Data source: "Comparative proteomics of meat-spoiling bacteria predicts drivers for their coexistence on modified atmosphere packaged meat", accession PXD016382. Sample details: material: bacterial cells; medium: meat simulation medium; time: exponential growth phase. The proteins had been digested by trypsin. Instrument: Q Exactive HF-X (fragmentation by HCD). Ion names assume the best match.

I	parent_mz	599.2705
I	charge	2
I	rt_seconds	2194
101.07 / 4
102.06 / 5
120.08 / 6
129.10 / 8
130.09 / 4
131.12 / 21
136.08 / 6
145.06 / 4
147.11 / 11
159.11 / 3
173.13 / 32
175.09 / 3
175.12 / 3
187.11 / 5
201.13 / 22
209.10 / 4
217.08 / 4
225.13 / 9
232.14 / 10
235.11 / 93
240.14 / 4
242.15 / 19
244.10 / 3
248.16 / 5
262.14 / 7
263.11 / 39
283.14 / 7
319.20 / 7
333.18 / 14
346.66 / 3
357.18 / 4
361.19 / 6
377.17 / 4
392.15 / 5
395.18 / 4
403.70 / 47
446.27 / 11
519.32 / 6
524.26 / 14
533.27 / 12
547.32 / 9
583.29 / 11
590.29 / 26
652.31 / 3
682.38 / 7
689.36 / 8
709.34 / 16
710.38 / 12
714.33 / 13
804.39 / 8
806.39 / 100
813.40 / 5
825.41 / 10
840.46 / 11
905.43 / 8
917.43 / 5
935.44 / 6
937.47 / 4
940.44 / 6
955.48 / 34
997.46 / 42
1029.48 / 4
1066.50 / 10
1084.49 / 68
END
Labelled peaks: 175.12 [y1], 232.14 [y2], 361.19 [y3], 524.26 [y4], 652.31 [y5], 709.34 [y6], 806.39 [y7], 403.70 [y7++], 935.44 [y8], 263.11 [b2], 392.15 [b3], 346.66 [y6-NH3++], 395.18 [y7-NH3++], 917.43 [y8-H2O], 235.11 [a2], 283.14 [internal PGQ], 101.07 [imm(Q)], 102.06 [imm(E)], 120.08 [imm(F)], 136.08 [imm(Y)]
Candidate: DFEPGQYEGR (confidence 99%)
Modified residues: none; Matched intensity: 42%; Bond coverage: 8 of 9; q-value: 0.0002; Measured neutral mass: 1196.526 Da; Stretches of unproven order: D1-F2
Probable second peptide in the scan: ISGDDYTLGEK (2+, m/z 599.29): 147.11 [y1], 201.13 [b2], 333.18 [y3], 446.27 [y4], 710.38 [y6], 825.41 [y7], 940.44 [y8], 997.46 [y9], 1084.49 [y10]